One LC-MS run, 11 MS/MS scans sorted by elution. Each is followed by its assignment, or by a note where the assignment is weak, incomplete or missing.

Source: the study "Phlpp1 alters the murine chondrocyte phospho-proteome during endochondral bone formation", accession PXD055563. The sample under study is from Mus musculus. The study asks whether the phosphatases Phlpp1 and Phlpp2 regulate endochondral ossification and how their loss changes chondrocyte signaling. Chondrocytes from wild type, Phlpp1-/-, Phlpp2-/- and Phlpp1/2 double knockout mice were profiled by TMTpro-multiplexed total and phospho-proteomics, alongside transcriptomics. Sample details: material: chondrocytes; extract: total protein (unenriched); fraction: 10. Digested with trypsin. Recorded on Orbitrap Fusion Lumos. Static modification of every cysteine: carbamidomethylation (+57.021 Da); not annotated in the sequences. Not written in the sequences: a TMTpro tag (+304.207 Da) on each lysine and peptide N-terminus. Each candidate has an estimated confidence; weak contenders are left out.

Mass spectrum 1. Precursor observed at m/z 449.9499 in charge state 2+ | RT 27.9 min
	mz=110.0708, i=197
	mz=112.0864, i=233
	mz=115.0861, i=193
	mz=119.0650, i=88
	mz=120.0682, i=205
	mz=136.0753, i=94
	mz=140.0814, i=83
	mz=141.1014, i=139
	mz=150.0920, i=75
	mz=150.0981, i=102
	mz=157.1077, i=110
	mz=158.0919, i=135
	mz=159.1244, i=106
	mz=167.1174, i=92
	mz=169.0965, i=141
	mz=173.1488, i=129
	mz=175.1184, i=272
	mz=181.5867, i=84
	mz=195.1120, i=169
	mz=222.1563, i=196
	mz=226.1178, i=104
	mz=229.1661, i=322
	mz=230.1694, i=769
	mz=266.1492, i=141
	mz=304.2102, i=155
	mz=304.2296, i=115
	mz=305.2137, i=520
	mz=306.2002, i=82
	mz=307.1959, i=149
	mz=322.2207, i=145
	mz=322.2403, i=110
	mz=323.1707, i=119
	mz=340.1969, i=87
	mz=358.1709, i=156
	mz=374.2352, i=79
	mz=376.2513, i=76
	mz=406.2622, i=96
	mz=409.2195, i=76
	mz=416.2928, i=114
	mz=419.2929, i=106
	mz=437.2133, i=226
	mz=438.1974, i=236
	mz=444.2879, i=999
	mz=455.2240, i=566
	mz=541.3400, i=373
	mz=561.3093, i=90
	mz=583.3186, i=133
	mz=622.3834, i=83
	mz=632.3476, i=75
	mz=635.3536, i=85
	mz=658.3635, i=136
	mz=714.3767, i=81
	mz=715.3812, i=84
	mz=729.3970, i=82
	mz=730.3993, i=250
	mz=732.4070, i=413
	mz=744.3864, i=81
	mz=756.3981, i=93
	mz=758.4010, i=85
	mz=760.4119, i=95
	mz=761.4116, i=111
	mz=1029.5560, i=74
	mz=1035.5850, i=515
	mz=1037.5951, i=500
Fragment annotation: none
Candidate: unidentified
Precursor neutral mass: 897.885 Da

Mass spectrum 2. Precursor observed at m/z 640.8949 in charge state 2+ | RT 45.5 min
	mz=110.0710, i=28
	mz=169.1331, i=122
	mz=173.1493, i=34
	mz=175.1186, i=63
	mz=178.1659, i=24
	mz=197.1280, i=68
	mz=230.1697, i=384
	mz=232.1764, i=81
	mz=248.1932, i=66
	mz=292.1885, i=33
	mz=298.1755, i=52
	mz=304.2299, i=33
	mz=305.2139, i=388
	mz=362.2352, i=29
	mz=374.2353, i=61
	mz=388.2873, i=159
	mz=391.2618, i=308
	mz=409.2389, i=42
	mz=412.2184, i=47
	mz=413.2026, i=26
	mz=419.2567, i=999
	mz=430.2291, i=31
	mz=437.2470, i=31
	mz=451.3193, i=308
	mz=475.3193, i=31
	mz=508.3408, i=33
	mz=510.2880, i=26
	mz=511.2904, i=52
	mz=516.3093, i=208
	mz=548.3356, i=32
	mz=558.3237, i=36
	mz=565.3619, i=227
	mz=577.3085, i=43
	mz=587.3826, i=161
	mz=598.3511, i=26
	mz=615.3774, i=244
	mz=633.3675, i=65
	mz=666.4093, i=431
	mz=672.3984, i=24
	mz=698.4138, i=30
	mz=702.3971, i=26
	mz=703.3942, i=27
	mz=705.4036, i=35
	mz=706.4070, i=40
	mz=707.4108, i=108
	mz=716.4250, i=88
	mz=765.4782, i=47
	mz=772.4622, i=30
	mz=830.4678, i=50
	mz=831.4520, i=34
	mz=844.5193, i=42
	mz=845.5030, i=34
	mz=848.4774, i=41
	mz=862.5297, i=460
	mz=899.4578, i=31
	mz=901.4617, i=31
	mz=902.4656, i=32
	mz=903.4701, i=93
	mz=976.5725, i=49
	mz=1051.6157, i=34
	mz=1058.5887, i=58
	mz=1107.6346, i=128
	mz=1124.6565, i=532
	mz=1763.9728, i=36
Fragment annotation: int PV-28 = 169.1331 | int PV = 197.1280 | whole tag = 305.2139 | y5-18^2+ = 374.2353 | a1 = 391.2618 | int PVSGA = 412.2184 | b1 = 419.2567 | y1 = 451.3193 | b2 = 516.3093 | a3 = 587.3826 | b3-17 = 598.3511 | b3 = 615.3774 | y4 = 666.4093 | y5 = 765.4782 | b6 = 830.4678 | y6-18 = 844.5193 | y6-17 = 845.5030 | y6 = 862.5297
Candidate: NPVSGAK, less likely
Precursor neutral mass: 1279.775 Da

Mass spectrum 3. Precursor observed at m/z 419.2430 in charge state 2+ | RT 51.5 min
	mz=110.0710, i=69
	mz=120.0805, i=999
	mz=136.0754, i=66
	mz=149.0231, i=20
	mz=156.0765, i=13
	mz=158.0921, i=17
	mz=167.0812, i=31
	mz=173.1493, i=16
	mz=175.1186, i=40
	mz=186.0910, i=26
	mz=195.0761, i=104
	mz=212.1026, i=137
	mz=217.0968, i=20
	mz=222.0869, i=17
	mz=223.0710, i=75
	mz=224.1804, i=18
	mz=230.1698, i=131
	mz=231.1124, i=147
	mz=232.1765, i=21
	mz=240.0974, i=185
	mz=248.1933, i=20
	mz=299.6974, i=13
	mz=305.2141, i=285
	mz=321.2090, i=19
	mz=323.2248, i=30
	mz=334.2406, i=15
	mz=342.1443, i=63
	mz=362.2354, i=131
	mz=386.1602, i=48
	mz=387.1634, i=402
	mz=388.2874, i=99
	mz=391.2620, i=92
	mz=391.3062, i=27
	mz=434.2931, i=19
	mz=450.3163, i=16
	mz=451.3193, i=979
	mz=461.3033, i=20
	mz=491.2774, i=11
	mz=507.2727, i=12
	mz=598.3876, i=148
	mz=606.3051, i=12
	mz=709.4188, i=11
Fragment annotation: none
Candidate: no reliable match
Precursor neutral mass: 836.471 Da

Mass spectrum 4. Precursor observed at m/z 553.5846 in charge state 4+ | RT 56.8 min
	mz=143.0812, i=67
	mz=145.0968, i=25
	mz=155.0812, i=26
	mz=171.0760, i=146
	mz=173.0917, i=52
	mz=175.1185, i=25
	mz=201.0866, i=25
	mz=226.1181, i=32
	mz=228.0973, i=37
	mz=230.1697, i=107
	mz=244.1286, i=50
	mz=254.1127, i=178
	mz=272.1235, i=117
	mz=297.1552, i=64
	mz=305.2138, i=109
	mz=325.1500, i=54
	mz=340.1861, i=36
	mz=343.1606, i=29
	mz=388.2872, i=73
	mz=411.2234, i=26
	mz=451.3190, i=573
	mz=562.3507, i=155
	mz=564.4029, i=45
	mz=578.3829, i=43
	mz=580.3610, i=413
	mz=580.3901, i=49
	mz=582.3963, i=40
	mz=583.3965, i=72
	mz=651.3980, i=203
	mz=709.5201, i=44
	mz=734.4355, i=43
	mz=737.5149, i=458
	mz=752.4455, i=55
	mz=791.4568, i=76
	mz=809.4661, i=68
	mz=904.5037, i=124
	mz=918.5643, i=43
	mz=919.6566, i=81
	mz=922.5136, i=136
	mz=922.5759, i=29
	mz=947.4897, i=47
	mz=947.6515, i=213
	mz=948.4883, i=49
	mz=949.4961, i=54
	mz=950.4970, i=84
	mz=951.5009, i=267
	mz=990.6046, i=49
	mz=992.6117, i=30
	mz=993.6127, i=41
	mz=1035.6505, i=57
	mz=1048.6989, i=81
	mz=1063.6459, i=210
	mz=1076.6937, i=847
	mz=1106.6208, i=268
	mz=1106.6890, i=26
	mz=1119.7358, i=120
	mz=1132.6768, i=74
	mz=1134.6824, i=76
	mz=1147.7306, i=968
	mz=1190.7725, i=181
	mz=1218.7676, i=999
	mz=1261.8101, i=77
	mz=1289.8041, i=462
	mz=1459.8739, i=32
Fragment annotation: none
Candidate: none found
Precursor neutral mass: 2210.309 Da

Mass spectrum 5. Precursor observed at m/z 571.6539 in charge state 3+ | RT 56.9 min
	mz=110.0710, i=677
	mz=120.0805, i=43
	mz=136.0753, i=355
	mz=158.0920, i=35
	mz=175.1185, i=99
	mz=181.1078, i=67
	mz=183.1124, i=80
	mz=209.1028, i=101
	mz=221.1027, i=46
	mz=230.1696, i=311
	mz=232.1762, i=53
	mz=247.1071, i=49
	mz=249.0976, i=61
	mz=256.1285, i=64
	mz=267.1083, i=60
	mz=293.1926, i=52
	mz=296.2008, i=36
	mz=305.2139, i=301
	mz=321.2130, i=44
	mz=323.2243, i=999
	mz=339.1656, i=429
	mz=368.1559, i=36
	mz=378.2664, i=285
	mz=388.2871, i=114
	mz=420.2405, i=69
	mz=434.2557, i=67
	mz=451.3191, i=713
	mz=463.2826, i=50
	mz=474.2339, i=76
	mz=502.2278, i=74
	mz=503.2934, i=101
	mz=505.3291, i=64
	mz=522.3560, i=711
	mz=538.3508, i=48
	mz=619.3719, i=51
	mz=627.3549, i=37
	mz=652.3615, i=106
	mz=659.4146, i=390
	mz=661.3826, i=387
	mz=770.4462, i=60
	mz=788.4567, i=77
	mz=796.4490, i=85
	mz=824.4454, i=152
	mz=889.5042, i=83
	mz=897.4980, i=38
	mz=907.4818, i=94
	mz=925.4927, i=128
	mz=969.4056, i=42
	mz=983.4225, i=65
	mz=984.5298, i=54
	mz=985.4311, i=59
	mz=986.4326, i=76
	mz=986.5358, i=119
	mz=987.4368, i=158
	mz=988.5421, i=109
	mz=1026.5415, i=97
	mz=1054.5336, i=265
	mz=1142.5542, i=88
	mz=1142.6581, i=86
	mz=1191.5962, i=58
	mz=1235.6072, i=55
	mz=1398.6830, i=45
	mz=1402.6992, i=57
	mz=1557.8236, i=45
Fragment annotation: none
Candidate: no reliable match
Precursor neutral mass: 1711.940 Da

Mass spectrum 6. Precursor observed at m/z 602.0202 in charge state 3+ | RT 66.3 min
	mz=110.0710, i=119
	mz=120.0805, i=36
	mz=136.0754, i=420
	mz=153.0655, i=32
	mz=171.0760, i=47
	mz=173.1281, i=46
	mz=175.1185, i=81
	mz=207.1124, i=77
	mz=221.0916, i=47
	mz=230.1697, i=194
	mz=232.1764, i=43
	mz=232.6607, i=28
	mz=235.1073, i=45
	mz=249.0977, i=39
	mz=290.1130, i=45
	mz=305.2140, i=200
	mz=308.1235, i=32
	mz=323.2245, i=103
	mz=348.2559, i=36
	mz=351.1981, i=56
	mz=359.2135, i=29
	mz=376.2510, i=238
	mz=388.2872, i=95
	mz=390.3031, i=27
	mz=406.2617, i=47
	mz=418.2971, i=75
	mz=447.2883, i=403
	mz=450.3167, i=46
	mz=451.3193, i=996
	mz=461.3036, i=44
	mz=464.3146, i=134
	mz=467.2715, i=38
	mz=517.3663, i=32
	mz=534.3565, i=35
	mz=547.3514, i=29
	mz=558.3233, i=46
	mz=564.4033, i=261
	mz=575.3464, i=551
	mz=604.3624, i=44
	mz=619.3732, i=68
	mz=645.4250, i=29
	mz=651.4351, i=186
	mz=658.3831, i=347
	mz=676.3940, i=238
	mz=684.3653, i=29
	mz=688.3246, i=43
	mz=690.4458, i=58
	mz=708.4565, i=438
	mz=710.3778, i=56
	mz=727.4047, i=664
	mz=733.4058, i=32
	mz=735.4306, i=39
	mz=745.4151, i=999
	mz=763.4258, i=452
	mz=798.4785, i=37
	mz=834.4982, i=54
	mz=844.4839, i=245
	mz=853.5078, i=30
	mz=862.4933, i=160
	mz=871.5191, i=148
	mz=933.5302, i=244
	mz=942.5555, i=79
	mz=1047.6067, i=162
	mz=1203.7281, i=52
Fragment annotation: none
Candidate: no peptide assigned
Precursor neutral mass: 1803.039 Da

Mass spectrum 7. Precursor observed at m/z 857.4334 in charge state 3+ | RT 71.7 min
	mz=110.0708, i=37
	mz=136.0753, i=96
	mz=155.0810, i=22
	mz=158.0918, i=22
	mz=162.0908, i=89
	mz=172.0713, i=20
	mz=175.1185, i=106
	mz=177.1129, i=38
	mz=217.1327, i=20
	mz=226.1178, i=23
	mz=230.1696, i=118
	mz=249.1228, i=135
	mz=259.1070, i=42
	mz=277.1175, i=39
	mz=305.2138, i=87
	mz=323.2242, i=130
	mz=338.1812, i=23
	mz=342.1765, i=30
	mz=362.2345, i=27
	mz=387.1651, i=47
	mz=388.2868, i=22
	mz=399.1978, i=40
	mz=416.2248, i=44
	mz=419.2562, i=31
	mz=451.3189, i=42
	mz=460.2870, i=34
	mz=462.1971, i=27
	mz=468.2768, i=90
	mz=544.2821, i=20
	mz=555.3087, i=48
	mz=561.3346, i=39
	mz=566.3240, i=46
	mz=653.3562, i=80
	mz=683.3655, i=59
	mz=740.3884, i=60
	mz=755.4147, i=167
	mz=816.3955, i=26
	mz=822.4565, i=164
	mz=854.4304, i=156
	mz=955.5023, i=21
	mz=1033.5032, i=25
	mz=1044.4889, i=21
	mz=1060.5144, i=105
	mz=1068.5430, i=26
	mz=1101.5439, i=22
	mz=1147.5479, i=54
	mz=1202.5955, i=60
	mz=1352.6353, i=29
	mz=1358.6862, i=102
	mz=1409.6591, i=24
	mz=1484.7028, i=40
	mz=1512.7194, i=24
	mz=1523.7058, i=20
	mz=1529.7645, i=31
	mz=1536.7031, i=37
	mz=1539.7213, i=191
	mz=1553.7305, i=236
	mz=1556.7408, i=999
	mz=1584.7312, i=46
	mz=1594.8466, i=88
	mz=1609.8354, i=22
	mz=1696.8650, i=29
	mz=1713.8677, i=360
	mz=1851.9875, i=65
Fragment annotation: none
Candidate: no reliable match
Precursor neutral mass: 2569.278 Da
Some peaks fit a peptide that may have been co-isolated: GGFSPFGNTQGPSR (2+), giving y1 = 175.1185 | y4 = 416.2248 | b2 = 419.2562 | y5 = 544.2821 | b3 = 566.3240 | b4 = 653.3562 | y8 = 816.3955 | y10 = 1060.5144 | b8 = 1068.5430 | y11 = 1147.5479

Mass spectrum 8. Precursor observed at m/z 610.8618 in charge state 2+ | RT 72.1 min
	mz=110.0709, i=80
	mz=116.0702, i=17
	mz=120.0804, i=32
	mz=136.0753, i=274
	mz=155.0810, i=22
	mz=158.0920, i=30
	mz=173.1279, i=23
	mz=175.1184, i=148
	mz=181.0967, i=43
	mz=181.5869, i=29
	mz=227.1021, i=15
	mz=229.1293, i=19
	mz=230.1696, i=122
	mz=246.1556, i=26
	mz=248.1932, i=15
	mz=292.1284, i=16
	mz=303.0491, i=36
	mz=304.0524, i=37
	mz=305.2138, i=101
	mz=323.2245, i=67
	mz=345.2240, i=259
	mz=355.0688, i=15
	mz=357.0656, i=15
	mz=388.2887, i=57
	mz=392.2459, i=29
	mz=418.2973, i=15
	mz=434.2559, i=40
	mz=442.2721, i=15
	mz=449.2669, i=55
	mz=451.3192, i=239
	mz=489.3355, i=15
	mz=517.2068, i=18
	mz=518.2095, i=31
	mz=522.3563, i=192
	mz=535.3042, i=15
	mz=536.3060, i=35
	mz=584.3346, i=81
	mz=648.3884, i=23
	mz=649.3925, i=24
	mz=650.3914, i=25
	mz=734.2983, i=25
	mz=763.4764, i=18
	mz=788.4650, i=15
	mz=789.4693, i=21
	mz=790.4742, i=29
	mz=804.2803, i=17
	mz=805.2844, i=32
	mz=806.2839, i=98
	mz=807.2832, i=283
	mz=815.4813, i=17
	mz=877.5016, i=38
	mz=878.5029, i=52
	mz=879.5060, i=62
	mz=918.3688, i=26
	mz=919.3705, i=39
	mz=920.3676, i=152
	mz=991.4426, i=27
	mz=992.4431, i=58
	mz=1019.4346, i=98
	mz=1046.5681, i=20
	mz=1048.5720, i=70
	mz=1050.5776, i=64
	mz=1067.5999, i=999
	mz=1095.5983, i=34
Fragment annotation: y1-17 = 158.0920 | y1 = 175.1184 | y2-17 = 229.1293 | y2 = 246.1556 | whole tag = 305.2138 | y3 = 345.2240 | b1 = 434.2559 | b2 = 535.3042 | b3 = 648.3884
Candidate: ETLIDVAR, more likely than not
Precursor neutral mass: 1219.709 Da

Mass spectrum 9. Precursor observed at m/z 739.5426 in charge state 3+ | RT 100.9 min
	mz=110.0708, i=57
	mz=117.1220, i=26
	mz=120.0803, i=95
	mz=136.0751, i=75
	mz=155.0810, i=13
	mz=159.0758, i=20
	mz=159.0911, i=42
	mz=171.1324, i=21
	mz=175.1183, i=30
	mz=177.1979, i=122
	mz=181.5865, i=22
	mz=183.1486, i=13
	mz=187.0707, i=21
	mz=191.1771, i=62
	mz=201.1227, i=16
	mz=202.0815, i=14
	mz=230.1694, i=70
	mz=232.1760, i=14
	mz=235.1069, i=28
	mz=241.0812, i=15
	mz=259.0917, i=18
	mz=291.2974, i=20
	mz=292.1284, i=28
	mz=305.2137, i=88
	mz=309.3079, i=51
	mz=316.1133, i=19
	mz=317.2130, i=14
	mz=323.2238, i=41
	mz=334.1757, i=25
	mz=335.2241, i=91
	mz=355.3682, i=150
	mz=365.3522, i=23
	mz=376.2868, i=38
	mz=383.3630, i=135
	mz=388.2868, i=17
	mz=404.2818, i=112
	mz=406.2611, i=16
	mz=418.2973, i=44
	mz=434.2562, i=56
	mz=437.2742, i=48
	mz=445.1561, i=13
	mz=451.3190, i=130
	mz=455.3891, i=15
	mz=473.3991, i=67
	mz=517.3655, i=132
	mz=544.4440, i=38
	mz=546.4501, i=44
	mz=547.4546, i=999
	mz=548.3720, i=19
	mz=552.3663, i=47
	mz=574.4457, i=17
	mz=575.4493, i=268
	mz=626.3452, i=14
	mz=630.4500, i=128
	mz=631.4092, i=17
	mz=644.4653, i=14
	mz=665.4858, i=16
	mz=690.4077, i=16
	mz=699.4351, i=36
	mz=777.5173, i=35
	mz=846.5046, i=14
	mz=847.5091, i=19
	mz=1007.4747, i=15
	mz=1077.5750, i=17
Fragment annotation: none
Candidate: no peptide assigned
Precursor neutral mass: 2215.606 Da

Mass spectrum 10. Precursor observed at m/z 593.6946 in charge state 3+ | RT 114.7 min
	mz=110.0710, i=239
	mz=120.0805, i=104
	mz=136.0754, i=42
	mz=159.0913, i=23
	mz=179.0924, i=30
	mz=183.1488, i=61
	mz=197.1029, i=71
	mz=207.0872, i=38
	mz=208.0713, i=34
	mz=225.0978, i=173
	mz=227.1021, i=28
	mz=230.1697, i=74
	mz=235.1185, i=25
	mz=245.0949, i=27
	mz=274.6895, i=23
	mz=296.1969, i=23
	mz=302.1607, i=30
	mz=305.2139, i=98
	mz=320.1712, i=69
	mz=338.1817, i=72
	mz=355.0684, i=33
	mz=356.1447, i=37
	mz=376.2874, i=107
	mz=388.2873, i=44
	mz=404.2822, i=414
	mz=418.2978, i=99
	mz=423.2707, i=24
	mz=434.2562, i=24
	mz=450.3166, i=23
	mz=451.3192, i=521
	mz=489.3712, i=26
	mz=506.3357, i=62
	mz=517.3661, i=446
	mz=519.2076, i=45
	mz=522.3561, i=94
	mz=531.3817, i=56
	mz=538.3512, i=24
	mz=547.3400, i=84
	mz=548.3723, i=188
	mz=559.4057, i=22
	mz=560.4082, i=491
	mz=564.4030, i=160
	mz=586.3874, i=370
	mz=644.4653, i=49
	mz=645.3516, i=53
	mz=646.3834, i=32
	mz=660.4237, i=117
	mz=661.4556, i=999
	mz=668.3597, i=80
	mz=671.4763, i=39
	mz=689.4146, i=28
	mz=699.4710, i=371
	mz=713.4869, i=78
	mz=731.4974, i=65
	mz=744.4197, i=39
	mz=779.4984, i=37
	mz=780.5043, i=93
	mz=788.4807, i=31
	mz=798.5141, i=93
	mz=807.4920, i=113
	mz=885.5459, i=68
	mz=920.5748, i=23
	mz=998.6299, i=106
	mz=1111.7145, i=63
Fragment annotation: whole tag = 305.2139 | b1 = 418.2978 | y1 = 451.3192 | y2 = 564.4030 | b4 = 689.4146 | b5 = 788.4807
Candidate: LSSPVPAVCLK, more likely than not
Precursor neutral mass: 1778.062 Da

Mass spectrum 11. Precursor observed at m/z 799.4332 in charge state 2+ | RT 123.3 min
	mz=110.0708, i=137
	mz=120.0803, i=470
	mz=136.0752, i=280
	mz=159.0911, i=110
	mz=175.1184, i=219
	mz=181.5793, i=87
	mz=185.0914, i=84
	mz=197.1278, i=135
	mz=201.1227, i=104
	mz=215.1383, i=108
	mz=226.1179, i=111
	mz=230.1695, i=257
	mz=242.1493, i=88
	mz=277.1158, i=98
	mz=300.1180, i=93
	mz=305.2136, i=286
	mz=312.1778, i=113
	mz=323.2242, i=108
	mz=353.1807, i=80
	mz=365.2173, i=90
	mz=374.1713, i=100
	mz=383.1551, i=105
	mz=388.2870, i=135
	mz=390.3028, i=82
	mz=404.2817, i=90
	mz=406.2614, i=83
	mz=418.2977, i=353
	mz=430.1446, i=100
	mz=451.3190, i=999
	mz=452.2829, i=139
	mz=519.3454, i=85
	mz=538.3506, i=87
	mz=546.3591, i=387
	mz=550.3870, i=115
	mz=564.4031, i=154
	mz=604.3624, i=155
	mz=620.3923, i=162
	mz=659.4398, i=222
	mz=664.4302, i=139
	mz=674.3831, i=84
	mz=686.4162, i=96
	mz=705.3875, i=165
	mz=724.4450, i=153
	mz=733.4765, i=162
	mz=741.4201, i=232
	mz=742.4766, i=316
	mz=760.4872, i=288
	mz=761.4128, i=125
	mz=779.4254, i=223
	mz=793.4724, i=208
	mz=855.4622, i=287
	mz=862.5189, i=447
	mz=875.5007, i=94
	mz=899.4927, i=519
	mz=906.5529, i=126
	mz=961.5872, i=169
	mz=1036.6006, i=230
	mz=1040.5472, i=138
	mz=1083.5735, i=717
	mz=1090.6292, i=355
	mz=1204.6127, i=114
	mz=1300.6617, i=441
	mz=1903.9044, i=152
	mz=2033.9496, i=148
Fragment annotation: none
Candidate: unknown
Precursor neutral mass: 1596.852 Da